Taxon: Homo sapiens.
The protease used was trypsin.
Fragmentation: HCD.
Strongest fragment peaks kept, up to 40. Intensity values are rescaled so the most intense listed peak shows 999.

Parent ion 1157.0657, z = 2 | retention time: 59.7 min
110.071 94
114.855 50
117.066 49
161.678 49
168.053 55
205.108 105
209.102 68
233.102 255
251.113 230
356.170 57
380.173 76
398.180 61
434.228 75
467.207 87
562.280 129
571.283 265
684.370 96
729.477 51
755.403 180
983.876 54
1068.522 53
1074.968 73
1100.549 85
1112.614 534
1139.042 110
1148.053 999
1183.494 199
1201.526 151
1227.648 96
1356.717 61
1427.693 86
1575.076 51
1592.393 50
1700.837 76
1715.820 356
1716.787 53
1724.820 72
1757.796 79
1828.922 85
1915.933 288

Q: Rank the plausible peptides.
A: (+42.01)-AHFSISNSAEDPFIAIHAESK
ID confidence: confident
Close rivals: -

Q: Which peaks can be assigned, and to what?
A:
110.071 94 imm H
114.855 50 none
117.066 49 none
161.678 49 none
168.053 55 none
205.108 105 none
209.102 68 internal-HA
233.102 255 b2-H2O
251.113 230 b2
356.170 57 none
380.173 76 b3-H2O
398.180 61 b3
434.228 75 y4
467.207 87 b4-H2O
562.280 129 none
571.283 265 y5
684.370 96 y6
729.477 51 none
755.403 180 y7
983.876 54 none
1068.522 53 none
1074.968 73 none
1100.549 85 y20^2+
1112.614 534 y10
1139.042 110 none
1148.053 999 prec-H2O^2+
1183.494 199 b11-H2O
1201.526 151 b11
1227.648 96 y11
1356.717 61 none
1427.693 86 y13
1575.076 51 none
1592.393 50 none
1700.837 76 none
1715.820 356 y16
1716.787 53 none
1724.820 72 b16-H2O
1757.796 79 none
1828.922 85 y17
1915.933 288 y18